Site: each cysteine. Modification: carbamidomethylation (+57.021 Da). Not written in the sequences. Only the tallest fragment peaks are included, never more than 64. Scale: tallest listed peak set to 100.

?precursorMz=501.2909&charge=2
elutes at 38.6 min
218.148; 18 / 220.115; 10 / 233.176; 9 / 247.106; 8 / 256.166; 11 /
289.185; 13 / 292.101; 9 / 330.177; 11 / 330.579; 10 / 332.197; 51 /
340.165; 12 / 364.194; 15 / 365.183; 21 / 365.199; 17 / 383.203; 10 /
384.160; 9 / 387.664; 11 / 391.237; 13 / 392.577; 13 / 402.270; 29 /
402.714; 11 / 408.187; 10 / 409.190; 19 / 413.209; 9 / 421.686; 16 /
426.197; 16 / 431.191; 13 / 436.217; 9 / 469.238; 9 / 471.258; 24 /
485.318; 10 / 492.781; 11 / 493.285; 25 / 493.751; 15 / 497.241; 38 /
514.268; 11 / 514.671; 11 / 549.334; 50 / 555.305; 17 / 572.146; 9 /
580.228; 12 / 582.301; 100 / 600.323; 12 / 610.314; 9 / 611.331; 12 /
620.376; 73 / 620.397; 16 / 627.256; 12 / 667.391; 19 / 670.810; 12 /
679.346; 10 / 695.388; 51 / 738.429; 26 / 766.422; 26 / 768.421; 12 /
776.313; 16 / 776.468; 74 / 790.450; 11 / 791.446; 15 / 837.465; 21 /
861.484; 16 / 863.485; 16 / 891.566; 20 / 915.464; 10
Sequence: QPGVAFIAAK
Conf.: high, 99%
Mods: none; Formula: C47H76N12O12; Calculated mass: 1000.5706 Da; Precursor mass error: -3.3 ppm; Intensity explained: 47%; Neutral mass: 1000.567 Da
Matched peaks:
218.148; 18 [y_2] / 220.115; 10 [?] / 233.176; 9 [?] / 247.106; 8 [?] / 256.166; 11 [int IAA] /
289.185; 13 [y_3] / 292.101; 9 [?] / 330.177; 11 [?] / 330.579; 10 [?] / 332.197; 51 [int AFI] /
340.165; 12 [?] / 364.194; 15 [b_4-H2O] / 365.183; 21 [b_4-NH3] / 365.199; 17 [?] / 383.203; 10 [?] /
384.160; 9 [?] / 387.664; 11 [?] / 391.237; 13 [?] / 392.577; 13 [?] / 402.270; 29 [y_4] /
402.714; 11 [?] / 408.187; 10 [?] / 409.190; 19 [?] / 413.209; 9 [?] / 421.686; 16 [?] /
426.197; 16 [?] / 431.191; 13 [?] / 436.217; 9 [b_5-NH3] / 469.238; 9 [?] / 471.258; 24 [?] /
485.318; 10 [?] / 492.781; 11 [precursor-NH3^2] / 493.285; 25 [?] / 493.751; 15 [?] / 497.241; 38 [?] /
514.268; 11 [?] / 514.671; 11 [?] / 549.334; 50 [y_5] / 555.305; 17 [?] / 572.146; 9 [?] /
580.228; 12 [?] / 582.301; 100 [b_6-H2O] / 600.323; 12 [b_6] / 610.314; 9 [?] / 611.331; 12 [?] /
620.376; 73 [y_6] / 620.397; 16 [?] / 627.256; 12 [?] / 667.391; 19 [?] / 670.810; 12 [?] /
679.346; 10 [?] / 695.388; 51 [b_7-H2O] / 738.429; 26 [?] / 766.422; 26 [b_8-H2O] / 768.421; 12 [?] /
776.313; 16 [?] / 776.468; 74 [y_8] / 790.450; 11 [?] / 791.446; 15 [?] / 837.465; 21 [b_9-H2O] /
861.484; 16 [?] / 863.485; 16 [?] / 891.566; 20 [?] / 915.464; 10 [?]

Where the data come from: The digestion used trypsin. Instrument = timsTOF Pro.